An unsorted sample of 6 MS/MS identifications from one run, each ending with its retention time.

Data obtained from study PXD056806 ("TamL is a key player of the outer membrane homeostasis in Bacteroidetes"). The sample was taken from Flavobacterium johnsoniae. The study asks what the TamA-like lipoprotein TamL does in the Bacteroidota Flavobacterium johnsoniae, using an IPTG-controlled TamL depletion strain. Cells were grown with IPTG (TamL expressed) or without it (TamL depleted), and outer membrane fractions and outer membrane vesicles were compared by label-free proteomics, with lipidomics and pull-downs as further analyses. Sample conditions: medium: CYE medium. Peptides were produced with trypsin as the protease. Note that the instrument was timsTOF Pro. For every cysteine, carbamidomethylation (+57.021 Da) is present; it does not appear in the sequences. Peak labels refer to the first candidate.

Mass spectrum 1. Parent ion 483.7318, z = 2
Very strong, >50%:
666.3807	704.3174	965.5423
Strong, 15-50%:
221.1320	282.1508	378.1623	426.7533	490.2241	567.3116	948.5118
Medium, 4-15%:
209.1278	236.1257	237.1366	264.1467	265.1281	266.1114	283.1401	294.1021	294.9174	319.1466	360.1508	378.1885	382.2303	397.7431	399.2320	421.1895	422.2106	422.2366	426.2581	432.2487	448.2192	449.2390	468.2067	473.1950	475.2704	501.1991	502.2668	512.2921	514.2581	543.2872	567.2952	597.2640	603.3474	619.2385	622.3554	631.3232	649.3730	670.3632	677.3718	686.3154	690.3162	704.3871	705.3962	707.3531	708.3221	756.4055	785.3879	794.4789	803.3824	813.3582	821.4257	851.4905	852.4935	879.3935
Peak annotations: y5 (490.2241); y7 +DV (704.3174); y8 +V (803.3824); b3 +YVD (378.1623); y5-NH3 (473.1950); y7-H2O (686.3154); y8-H2O (785.3879); b3-H2O (360.1508)
Possible peptides:
- YVDVNGDGK	confident
Apparently also in the isolation window: NGKVTFTAK (2+), giving b4 (399.2320); y5 (567.3116); y6 (666.3807); y7 (794.4789)
Recorded at 10.9 min

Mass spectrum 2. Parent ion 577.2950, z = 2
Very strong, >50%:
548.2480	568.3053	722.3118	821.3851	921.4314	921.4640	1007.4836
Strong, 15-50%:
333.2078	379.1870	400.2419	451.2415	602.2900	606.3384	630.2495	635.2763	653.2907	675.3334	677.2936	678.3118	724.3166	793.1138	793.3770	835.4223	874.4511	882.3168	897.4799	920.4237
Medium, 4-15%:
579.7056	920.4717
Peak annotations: y3 +VSK (333.2078); y6 +SSV (606.3384); b4 (548.2480); b5 +S (635.2763); b6 +S (722.3118); b7 +V (821.3851); b9 +VS (1007.4836)
Possible peptides:
- RFEDSSVVSK	confident
Recorded at 14.2 min

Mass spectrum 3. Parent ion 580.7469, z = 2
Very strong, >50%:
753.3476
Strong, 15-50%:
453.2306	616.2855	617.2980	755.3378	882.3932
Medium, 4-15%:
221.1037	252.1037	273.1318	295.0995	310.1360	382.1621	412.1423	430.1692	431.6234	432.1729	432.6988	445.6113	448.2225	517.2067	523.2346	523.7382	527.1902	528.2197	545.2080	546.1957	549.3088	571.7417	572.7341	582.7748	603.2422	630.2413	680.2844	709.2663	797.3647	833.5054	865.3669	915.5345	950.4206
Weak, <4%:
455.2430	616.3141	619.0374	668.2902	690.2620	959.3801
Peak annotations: y3 +MFR (453.2306); y4 +Y (616.2855); y5 +H (753.3476); y6 +E (882.3932); y7²⁺ +Y (523.2346); b4 (545.2080); y6-NH3 (865.3669); y6-H2O²⁺ (432.6988); b4-H2O (527.1902); b5-H2O (690.2620); a4 (517.2067); precursor-H2O²⁺ (571.7417); int(HYM) (432.1729)
Possible peptides:
- DYEHYMFR	confident
Recorded at 42.1 min

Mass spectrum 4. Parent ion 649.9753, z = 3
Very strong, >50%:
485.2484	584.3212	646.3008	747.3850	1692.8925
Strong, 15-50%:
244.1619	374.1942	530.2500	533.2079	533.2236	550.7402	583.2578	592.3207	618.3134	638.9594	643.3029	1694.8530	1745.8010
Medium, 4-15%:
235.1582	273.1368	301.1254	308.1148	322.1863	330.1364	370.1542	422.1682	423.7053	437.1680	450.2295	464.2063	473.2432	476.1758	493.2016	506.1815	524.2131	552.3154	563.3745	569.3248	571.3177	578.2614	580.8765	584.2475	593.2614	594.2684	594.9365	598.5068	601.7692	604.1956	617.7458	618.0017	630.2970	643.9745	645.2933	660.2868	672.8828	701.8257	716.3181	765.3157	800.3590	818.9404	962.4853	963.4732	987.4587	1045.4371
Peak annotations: y2 +FR (322.1863); y3 +Y (485.2484); y4 +V (584.3212); y5 +Y (747.3850); y5²⁺ (374.1942); y7 +NT (962.4853); b3 +MTH (370.1542); b4 +Y (533.2236); b5 +I (646.3008); b9²⁺ (550.7402); y8-NH3²⁺ (530.2500); y9-H2O²⁺ (594.2684); y10-NH3²⁺ (643.3029); precursor-H2O³⁺ (643.9745); int(NNTY) (493.2016)
Possible peptides:
- MTHYIPENNTYVYFR	confident
Recorded at 57.7 min

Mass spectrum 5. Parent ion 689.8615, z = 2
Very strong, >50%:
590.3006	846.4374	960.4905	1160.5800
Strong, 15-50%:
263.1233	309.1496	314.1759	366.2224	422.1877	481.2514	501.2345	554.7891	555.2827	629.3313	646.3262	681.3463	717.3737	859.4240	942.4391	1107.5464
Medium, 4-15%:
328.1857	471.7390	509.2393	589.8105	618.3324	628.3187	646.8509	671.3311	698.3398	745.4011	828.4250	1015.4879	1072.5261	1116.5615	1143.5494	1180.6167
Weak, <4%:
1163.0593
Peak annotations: y6 (646.3262); y7 +V (745.4011); y8 +T (846.4374); y9 +N (960.4905); y10 +F (1107.5464); y11²⁺ +A (589.8105); y6-H2O (628.3187); y8-H2O (828.4250); y9-H2O²⁺ (471.7390); y11-H2O (1160.5800); b11-H2O (1143.5494); precursor-NH3²⁺ (681.3463)
Possible peptides:
- SLAFNTVHGSFAK	confident
Recorded at 45.6 min

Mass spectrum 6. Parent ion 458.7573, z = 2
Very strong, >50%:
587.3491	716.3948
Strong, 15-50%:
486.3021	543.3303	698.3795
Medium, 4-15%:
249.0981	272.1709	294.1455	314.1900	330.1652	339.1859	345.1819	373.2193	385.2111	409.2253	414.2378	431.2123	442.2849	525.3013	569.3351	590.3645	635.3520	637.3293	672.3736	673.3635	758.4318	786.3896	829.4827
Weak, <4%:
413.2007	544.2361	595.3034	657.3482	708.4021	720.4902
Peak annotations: y2 +PR (272.1709); y3 +T (373.2193); y4 +L (486.3021); y5 +T (587.3491); y6 +E (716.3948); y7 +L (829.4827); b3 +SLE (330.1652); b4 +T (431.2123); y5-H2O (569.3351); y6-H2O (698.3795); b4-H2O (413.2007)
Possible peptides:
- SLETLTPR	confident
Recorded at 31.9 min